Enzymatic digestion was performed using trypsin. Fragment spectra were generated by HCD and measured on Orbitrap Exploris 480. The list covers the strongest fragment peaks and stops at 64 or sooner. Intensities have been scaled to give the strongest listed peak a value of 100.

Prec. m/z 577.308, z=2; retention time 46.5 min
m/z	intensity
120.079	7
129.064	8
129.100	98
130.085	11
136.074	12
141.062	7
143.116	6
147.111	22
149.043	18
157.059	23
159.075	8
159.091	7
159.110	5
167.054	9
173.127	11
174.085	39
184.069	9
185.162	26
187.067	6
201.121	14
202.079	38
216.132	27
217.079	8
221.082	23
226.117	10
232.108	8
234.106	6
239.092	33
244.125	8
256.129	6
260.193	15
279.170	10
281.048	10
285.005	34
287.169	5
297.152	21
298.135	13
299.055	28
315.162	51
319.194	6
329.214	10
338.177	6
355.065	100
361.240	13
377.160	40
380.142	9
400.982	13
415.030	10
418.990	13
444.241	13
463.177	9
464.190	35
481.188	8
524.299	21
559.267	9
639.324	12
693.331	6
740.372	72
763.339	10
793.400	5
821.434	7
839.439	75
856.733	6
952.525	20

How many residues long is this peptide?
Residue count: 10.

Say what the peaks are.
{"y(1)": 147.11, "y(2)": 260.19, "y(3)": 361.24, "y(4)": 524.30, "y(5)": 639.32, "y(6)": 740.37, "y(7)": 839.44, "y(8)": 952.53, "b(2)": 202.08, "b(3)": 315.16, "y(1)-H2O": 129.10, "y(1)-NH3": 130.09, "y(7)-H2O": 821.43, "b(2)-H2O": 184.07, "b(3)-H2O": 297.15, "b(3)-NH3": 298.14, "a(2)": 174.09, "a(3)": 287.17, "TDY internal": 380.14, "TDYT internal": 481.19, "Imm-Y": 136.07}

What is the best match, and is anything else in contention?
1. NSLVTDYTLK 99%